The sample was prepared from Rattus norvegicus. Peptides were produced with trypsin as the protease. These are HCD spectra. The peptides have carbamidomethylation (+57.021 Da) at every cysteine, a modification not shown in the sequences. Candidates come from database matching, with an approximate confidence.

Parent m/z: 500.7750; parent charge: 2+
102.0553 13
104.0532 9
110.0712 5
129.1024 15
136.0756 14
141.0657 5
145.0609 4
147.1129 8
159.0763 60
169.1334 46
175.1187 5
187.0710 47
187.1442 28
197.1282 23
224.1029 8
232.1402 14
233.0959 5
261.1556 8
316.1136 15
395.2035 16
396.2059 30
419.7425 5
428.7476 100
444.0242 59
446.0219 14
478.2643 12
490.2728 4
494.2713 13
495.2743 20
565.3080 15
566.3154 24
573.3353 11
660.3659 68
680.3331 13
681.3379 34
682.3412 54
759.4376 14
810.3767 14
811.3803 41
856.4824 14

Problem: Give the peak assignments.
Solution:
147.11  y1
261.16  y2
573.34  y5
660.37  y6
759.44  y7
856.48  y8
428.75  y8++
145.06  b2
129.10  y1-H2O
419.74  y8-H2O++
224.10  b3-H2O

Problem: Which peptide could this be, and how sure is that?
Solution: {"GSPVSALQNK": 0.99}